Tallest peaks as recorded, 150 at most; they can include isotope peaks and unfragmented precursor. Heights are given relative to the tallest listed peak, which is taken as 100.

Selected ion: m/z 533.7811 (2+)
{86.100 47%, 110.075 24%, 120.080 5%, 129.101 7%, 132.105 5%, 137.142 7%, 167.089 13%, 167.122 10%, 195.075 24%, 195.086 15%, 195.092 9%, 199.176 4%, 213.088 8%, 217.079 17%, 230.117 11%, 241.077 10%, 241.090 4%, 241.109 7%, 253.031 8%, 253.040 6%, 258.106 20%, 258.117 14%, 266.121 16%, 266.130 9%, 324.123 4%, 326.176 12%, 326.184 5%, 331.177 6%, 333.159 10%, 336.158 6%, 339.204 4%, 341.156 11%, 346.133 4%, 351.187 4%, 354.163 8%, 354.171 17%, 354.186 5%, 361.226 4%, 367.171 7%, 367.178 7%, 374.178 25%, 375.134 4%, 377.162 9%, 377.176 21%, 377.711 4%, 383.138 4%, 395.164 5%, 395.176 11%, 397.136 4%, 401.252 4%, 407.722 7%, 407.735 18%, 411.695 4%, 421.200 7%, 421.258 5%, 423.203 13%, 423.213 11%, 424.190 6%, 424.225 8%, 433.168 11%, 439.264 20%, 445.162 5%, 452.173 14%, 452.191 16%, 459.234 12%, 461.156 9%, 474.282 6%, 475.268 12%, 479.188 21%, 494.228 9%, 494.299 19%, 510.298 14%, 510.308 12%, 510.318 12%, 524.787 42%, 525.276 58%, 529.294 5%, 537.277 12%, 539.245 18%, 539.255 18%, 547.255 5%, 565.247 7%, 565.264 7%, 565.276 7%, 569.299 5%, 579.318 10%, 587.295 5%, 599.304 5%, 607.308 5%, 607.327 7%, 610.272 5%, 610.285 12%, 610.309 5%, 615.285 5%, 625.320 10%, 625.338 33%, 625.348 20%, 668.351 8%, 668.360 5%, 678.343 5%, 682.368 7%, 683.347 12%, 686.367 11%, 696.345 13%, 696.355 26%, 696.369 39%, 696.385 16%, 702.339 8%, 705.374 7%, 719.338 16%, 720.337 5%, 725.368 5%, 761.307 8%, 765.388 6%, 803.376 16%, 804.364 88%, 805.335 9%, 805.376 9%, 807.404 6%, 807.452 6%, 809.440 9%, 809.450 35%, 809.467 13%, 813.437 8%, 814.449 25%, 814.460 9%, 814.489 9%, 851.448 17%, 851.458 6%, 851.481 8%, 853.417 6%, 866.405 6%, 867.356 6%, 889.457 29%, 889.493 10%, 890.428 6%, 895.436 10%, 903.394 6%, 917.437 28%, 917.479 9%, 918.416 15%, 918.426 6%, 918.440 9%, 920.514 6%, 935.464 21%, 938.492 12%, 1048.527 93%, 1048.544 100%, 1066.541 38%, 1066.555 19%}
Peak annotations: 439.264 is y4, 510.308 is y5 +A, 625.338 is y6 +D, 696.369 is y7 +A, 809.450 is y8 +I, 938.492 is y9 +E, 258.106 is b2 +QE, 411.695 is b8++, 935.464 is b9 +L, 421.258 is y4-H2O, 607.327 is y6-H2O, 354.163 is b3-NH3, 424.225 is b4-H2O, 539.245 is b5-H2O, 610.285 is b6-H2O, 374.178 is b7-H2O++, 804.364 is b8-H2O, 805.335 is b8-NH3, 917.437 is b9-H2O, 918.416 is b9-NH3, 459.234 is b9-H2O++, 230.117 is a2, 525.276 is p-NH3++, 1066.555 is p
Potential peptides: {"QEIADAHGLL": "99%"}
Formula: C46H75N13O16; Precursor error: +2.0 ppm; Matched intensity: 26%; Cleavages seen: 8 of 9; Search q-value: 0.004; Protein match: Amyloid-beta A4 precursor protein-binding family A member 3 (APBA3, O96018); Measured neutral mass: 1065.548 Da; Order not fixed by the main ion series: H7-G8

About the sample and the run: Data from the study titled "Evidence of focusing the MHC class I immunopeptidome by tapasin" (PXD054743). This sample is of Homo sapiens origin. Non-denaturing cell lysis, MHC class I immunoaffinity purification with pan-HLA class I antibody W6/32, acid elution of peptides, fractionation into 9 peptide pools per line; DDA on a SCIEX TripleTOF 5600+. Experimental condition: strain: LCL 721.220; material: B-lymphoblast cell line; genotype: HLA-B*44:05 with tapasin; extract: MHC class I immunoaffinity purified peptides, acid eluted; fraction: 6. No protease step here; the peptides were measured undigested. MS/MS acquired on TripleTOF 5600.